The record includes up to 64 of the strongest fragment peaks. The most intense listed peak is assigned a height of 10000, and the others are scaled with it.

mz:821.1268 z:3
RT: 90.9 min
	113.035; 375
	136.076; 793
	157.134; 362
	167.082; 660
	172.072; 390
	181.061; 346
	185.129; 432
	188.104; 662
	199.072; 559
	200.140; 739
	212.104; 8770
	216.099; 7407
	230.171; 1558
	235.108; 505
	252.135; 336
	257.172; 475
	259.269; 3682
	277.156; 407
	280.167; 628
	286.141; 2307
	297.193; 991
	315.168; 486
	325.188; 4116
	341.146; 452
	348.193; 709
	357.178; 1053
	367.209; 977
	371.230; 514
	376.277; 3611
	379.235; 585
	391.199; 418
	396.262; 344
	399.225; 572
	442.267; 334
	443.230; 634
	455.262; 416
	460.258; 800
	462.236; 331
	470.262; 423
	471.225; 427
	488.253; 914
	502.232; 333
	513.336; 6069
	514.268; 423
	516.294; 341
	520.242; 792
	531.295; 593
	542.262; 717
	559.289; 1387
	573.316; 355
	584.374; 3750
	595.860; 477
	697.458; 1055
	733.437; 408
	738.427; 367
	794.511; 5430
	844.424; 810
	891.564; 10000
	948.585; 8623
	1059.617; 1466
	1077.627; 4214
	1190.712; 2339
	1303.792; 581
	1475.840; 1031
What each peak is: 376.28 is y1 | 513.34 is y2 | 257.17 is y2++ | 584.37 is y3 | 697.46 is y4 | 794.51 is y5 | 891.56 is y6 | 948.59 is y7 | 1077.63 is y8 | 1190.71 is y9 | 595.86 is y9++ | 1303.79 is y10 | 1475.84 is y12 | 738.43 is y12++ | 216.10 is b2 | 315.17 is b3 | 1059.62 is y8-H2O | 199.07 is b2-NH3 | 188.10 is a2 | 157.13 is AI-CO internal | 185.13 is AI internal | 212.10 is PN internal | 235.11 is YA internal | 252.14 is GPP internal | 277.16 is IY internal | 286.14 is IGD internal | 325.19 is PNI internal | 348.19 is IYA internal | 357.18 is AIGD internal | 379.24 is PPLA internal | 391.20 is NIY internal | 399.23 is IGDI internal | 462.24 is NIYA internal | 488.25 is PNIY internal | 516.29 is PPLAH internal | 559.29 is PNIYA internal | 136.08 is Imm-Y | 230.17 is intact tag
Proposed sequence: TNVPNIYAIGDIIEGPPLAHK(+229.16) (confidence 99%)
Calculated mass: 2460.3579 Da
Precursor error: +0.3 ppm
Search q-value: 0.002
Precursor neutral mass: 2460.359 Da
Residues whose order the peaks leave open: T1-N2, P4-I9, G10-D11

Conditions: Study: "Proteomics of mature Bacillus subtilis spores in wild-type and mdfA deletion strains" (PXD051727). This one is from Bacillus subtilis PY79. Sample details: strain: PY79; material: mature spores; extract: high pH reversed-phase peptide fraction; fraction: 4. Digestion enzyme: trypsin. Measured on Orbitrap Fusion.